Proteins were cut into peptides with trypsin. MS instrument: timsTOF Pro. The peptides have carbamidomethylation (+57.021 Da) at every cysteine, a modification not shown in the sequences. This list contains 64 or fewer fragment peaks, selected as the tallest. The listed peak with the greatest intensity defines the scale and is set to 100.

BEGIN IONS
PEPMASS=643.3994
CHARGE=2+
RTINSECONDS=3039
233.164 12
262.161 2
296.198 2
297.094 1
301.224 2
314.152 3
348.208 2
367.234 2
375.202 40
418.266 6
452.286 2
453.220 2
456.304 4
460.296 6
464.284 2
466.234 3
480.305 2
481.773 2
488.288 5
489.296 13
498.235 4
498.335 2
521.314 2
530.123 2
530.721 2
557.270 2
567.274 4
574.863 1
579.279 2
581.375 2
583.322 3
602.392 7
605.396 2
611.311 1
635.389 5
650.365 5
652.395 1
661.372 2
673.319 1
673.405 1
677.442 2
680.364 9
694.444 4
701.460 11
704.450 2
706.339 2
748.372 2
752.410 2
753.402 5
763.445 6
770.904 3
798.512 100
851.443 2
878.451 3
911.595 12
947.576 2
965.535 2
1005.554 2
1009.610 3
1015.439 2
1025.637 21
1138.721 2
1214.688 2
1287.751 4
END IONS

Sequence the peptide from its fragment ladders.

Precursor neutral mass is 1284.784 Da (m/z 643.3994, charge state 2+).

We read the y series from the C-terminus, starting from water plus a proton (19.018):
y(n) 418.266: +399.248 = a gap, not read here
y(n) 489.296: +71.030 = A
y(n) 602.392: +113.096 = L/I
y(n) 701.460: +99.068 = V
y(n) 798.512: +97.052 = P
y(n) 911.595: +113.083 = L/I
y(n) 1025.637: +114.042 = N
y(n) 1138.721: +113.084 = L/I
Whole peptide (MH+) minus the last y ion: 147.07 = F

The b ladder begins at 1.007 (a proton) and is read from the N-terminus:
b(n) 375.202: +374.195 = a gap, not read here
b(n) 488.288: +113.086 = L/I

The steps fix FLNLPVLA(399.248 Da), where a mass stands for residues that they leave open. Leu and Ile weigh the same, so both are written L.

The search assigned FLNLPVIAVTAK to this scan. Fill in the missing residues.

399.248 Da is VTAK, whose residues add up to 399.248.
The peptide's calculated mass is 1284.781 Da.

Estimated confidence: near certain
Annotation: 418.27 -> y4 | 489.30 -> y5 | 602.39 -> y6 | 701.46 -> y7 | 798.51 -> y8 | 911.60 -> y9 | 456.30 -> y9²⁺ | 1025.64 -> y10 | 1138.72 -> y11 | 375.20 -> b3 | 488.29 -> b4 | 233.16 -> a2 | 460.30 -> a4